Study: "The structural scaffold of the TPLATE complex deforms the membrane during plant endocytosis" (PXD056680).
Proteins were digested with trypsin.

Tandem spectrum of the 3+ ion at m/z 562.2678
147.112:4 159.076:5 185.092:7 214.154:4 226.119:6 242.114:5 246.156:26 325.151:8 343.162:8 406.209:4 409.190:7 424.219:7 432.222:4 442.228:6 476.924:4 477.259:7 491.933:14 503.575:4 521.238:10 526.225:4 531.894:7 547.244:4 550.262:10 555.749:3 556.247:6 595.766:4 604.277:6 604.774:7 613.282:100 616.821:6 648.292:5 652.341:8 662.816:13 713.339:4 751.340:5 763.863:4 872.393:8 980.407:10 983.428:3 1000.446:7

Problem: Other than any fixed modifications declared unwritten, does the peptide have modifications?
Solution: Negative.

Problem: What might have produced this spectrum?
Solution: GTTTVPQQSHTDADAR, probability 0.99

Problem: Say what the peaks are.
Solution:
159.076  b2
226.119  internal-PQ
242.114  b3-H2O
246.156  y2
343.162  b4-H2O
432.222  y4
442.228  b5-H2O
547.244  y5
555.749  y10-H2O++
556.247  y10-NH3++
604.277  y11-H2O++
604.774  y11-NH3++
613.282  y11++
648.292  y6
662.816  b13++
713.339  y13++
763.863  y14++
872.393  y8
983.428  y9-NH3
1000.446  y9

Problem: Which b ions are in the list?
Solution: b2 and b13.